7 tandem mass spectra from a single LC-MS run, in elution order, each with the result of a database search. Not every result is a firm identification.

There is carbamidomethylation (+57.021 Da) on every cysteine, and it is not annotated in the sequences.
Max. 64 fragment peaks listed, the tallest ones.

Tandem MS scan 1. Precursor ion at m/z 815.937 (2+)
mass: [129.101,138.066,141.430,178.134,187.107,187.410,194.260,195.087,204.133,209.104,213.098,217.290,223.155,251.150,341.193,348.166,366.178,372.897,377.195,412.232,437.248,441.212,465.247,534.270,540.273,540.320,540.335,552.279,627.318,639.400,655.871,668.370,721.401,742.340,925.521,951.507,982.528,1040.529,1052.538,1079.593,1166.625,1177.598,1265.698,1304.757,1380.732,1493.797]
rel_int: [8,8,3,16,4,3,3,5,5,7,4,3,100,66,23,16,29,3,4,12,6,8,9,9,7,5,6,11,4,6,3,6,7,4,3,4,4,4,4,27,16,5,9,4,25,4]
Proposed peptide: HIDVSPGSAQVKAHGK
Assignment confidence: 99%
Cleavages seen: 12 of 15; Neutral mass: 1629.859 Da
What each peak is: [(204.133, "y2"), (341.193, "y3"), (412.232, "y4"), (540.320, "y5"), (639.400, "y6"), (925.521, "y9"), (982.528, "y10"), (1079.593, "y11"), (1166.625, "y12"), (1265.698, "y13"), (1380.732, "y14"), (1493.797, "y15"), (251.150, "b2"), (366.178, "b3"), (465.247, "b4"), (552.279, "b5"), (129.101, "y1-H2O"), (187.107, "y2-NH3"), (348.166, "b3-H2O"), (534.270, "b5-H2O"), (223.155, "a2"), (437.248, "a4"), (195.087, "int. HG"), (209.104, "int. AH"), (441.212, "int. PGSAQ")]

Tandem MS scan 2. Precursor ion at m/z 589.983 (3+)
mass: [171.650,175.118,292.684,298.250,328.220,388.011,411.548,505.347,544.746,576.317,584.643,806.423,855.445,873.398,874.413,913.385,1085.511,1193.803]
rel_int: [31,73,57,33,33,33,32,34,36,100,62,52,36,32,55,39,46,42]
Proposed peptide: RLGTRVPGGSP(+15.99)GHFSAR
Assignment confidence: 30%
Close rivals: RLGTRVP(+15.99)GGSPGHFSAR (10%)
The peaks do not settle the modification site.
Neutral mass: 1766.927 Da
What each peak is under the best match: [(175.118, "y1"), (874.413, "y8"), (1085.511, "y11"), (806.423, "y16++"), (292.684, "b5++"), (576.317, "b12++")]

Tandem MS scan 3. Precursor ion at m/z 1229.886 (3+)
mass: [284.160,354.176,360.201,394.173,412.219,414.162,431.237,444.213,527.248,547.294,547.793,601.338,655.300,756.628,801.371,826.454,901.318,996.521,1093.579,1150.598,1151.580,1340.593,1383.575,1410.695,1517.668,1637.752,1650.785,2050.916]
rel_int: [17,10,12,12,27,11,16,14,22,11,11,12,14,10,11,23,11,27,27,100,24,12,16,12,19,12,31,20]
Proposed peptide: AGDP(+15.99)GLQGPAGAP(+15.99)GEKGEP(+15.99)GDDGP(+15.99)SGSDGPP(+15.99)GPQGLAGQR
Assignment confidence: 20%
Close rivals: AGDP(+15.99)GLQGP(+15.99)AGAP(+15.99)GEKGEP(+15.99)GDDGPSGSDGPP(+15.99)GPQGLAGQR (15%)
The peaks do not settle the modification site.
Neutral mass: 3686.636 Da
What each peak is under the best match: [(360.201, "y3"), (431.237, "y4"), (601.338, "y6"), (826.454, "y8"), (996.521, "y10"), (1093.579, "y11"), (547.294, "y11++"), (1150.598, "y12"), (1340.593, "y28++"), (1637.752, "y35++"), (414.162, "b5"), (527.248, "b6"), (655.300, "b7"), (284.160, "int. P(+15.99)GL"), (354.176, "int. QGPA"), (412.219, "int. P(+15.99)GLQ"), (547.793, "y11++ M+1")]

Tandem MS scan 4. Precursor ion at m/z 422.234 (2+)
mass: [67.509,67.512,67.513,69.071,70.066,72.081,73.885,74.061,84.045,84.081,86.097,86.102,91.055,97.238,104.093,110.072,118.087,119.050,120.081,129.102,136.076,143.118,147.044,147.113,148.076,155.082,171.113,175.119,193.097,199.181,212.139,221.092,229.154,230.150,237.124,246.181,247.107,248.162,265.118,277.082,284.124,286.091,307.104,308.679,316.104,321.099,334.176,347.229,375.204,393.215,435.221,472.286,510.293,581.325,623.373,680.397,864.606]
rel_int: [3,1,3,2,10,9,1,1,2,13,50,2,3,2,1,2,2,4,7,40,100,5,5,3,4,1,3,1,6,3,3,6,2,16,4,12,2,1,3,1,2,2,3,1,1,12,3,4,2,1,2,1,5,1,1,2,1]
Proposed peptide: YGIYTKV
Assignment confidence: 95%
Cleavages seen: 6 of 6; Neutral mass: 842.453 Da
What each peak is: [(118.087, "y1"), (246.181, "y2"), (347.229, "y3"), (510.293, "y4"), (623.373, "y5"), (680.397, "y6"), (221.092, "b2"), (334.176, "b3"), (229.154, "y2-NH3"), (193.097, "a2"), (143.118, "int. GI-CO"), (171.113, "int. GI"), (212.139, "int. TK-H2O"), (230.150, "int. TK"), (237.124, "int. YT-CO"), (247.107, "int. YT-H2O"), (265.118, "int. YT"), (375.204, "int. YTK-H2O"), (393.215, "int. YTK"), (435.221, "int. GIYT"), (72.081, "immonium V"), (74.061, "immonium T"), (84.081, "immonium K-NH3"), (86.097, "immonium L/I"), (136.076, "immonium Y")]

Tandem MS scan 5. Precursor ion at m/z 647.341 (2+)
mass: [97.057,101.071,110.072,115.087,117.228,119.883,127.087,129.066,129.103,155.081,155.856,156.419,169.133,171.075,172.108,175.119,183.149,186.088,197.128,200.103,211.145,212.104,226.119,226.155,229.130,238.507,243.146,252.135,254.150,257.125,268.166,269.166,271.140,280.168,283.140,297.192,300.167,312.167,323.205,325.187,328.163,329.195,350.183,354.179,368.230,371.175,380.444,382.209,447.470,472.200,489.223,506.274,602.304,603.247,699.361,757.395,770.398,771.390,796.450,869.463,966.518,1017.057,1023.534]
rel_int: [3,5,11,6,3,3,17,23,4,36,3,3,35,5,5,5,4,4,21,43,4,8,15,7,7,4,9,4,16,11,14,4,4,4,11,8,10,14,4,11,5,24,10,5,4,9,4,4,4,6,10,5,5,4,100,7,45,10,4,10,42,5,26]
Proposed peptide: AGAAGPVAPLCPGR
Assignment confidence: 99%
Cleavages seen: 11 of 13; Neutral mass: 1292.667 Da
What each peak is: [(175.119, "y1"), (329.195, "y3"), (489.223, "y4"), (602.304, "y5"), (699.361, "y6"), (770.398, "y7"), (869.463, "y8"), (966.518, "y9"), (1023.534, "y10"), (129.066, "b2"), (200.103, "b3"), (271.140, "b4"), (328.163, "b5"), (312.167, "y3-NH3"), (472.200, "y4-NH3"), (506.274, "b7-H2O"), (101.071, "a2"), (172.108, "a3"), (243.146, "a4"), (300.167, "a5"), (127.087, "int. GP-CO"), (155.081, "int. GP"), (169.133, "int. PV-CO"), (183.149, "int. PL-CO"), (197.128, "int. PV"), (211.145, "int. PL"), (226.119, "int. AGP"), (254.150, "int. GPV"), (257.125, "int. GAAG"), (268.166, "int. PVA"), (325.187, "int. AGPV"), (371.175, "int. PLC")]

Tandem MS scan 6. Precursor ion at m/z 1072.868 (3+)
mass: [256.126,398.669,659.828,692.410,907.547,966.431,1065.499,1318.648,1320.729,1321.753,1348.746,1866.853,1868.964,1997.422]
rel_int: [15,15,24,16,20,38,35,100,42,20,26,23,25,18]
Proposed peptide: TPGLSVRPVPLCAPGSCFPGVVCTETATGAR isolated at M+2
Assignment confidence: 60%
Neutral mass: 3215.582 Da (M+2 peak)
What each peak is: [(966.431, "y9"), (1065.499, "y10"), (1318.648, "y13"), (659.828, "y13++"), (1866.853, "y18"), (256.126, "b3"), (907.547, "b9"), (1348.746, "b13")]

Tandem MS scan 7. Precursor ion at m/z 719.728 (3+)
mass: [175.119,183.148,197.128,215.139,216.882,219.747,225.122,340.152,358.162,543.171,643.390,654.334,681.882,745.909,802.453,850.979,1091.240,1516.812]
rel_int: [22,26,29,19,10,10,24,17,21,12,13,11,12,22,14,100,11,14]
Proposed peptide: ELDVPIQSIFTRDLANVAR
Assignment confidence: 90%
Cleavages seen: 7 of 18; Neutral mass: 2156.162 Da
What each peak is: [(175.119, "y1"), (643.390, "y6"), (681.882, "y12++"), (745.909, "y13++"), (802.453, "y14++"), (850.979, "y15++"), (358.162, "b3"), (225.122, "b2-H2O"), (340.152, "b3-H2O"), (215.139, "a2"), (197.128, "int. VP")]

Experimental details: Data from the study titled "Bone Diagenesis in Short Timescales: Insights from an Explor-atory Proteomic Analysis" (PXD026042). The sample was taken from Rattus rattus. Exploratory bottom-up proteomics of rat limb bones to see how post-mortem conditions affect bone protein decay over short forensic timescales. Whole carcasses and excised fleshed limbs were exposed on a plastic surface, and defleshed bones were buried in soil. Samples were retrieved at intervals over 28 weeks, with 0-week controls. The sample: material: limb bone; extract: acid-insoluble guanidine hydrochloride extract. The peptides result from digestion with trypsin. MS instrument: Q Exactive HF.